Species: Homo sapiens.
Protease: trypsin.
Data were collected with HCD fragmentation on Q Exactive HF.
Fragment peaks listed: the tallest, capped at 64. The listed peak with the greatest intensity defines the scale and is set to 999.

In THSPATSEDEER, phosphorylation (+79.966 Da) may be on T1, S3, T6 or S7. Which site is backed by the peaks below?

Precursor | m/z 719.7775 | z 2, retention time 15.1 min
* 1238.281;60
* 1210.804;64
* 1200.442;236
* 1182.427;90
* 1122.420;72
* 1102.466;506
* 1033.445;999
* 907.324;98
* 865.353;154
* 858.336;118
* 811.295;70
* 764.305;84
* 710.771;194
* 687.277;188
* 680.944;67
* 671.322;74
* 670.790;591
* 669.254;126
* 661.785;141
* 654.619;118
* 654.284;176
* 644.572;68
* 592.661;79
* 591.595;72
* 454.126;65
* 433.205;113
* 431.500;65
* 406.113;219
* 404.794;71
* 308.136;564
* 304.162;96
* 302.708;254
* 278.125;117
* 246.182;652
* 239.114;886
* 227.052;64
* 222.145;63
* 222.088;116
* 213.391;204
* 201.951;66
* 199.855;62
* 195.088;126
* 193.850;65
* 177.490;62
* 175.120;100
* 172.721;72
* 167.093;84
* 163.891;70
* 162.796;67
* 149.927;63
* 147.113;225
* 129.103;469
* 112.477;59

Modified at S3: THS(+79.97)PATSEDEER. Fits S3, not T1: b2 at 239.114, y11^2+ at 669.254 and y10 at 1200.442. A modification at S3 accounts for b3 at 406.113, y7 at 865.353 and y9 at 1033.445, whereas one at T6 does not. A fit to b3 at 406.113, y7 at 865.353 and y9 at 1033.445 is obtained with S3 and not with S7.

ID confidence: confident
Assigned peaks: 1033.445 (y9) | 239.114 (b2) | 670.790 (parent-H3PO4^2+) | 308.136 (b3-H3PO4) | 1102.466 (y10-H3PO4) | 1200.442 (y10) | 406.113 (b3) | 710.771 (parent-H2O^2+) | 865.353 (y7) | 669.254 (y11^2+) | 433.205 (y3) | 175.120 (y1) | 304.162 (y2) | 1182.427 (y10-H2O) | 764.305 (y6)